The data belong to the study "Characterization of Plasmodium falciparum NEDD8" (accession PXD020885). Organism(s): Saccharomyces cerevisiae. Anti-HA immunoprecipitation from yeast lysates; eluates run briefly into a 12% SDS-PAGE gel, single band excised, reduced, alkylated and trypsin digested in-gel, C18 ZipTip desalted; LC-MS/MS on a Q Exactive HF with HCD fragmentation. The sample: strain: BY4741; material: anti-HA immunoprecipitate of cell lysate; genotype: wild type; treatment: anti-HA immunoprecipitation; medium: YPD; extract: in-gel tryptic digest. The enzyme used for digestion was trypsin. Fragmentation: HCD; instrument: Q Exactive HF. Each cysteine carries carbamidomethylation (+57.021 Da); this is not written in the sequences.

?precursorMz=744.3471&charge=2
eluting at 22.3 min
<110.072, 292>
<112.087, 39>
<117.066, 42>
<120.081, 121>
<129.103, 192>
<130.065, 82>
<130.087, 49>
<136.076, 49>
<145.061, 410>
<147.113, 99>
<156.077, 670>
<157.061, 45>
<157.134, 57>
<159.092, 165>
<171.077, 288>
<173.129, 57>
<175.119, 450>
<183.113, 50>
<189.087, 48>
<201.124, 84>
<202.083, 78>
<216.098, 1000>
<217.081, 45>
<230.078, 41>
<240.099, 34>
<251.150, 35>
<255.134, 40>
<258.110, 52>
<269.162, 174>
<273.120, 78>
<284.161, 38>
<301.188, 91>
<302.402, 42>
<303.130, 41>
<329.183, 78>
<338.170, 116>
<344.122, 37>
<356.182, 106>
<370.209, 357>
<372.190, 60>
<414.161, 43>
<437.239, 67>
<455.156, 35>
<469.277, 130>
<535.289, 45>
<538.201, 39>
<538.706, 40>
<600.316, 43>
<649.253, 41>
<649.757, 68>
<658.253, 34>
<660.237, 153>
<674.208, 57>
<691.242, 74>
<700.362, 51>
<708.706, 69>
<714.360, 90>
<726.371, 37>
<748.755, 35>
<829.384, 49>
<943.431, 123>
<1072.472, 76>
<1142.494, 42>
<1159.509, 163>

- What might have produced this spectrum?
  SGALSENDNMVTLH
Chance of being right: 99%

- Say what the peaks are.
  110.07 = imm(H), 117.07 = a2, 145.06 = b2, 156.08 = y1, 173.13 = internal LS-28, 183.11 = internal LS-18, 189.09 = internal SE-28, 201.12 = internal LS, 202.08 = internal ND-28, 216.10 = b3, 217.08 = internal SE, 230.08 = internal ND, 251.15 = y2-18, 269.16 = y2, 301.19 = a4, 329.18 = b4, 344.12 = internal NDN, 370.21 = y3, 469.28 = y4, 600.32 = y5, 714.36 = y6, 829.38 = y7, 943.43 = y8, 1072.47 = y9, 1159.51 = y10

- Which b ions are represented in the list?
  b2, b3 and b4.

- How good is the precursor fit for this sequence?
  From the calculated m/z, 744.3434, an error of +5.0 ppm follows.

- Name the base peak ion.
  m/z 216.098 is b3: the first 3 residues (SGA), charge 1+.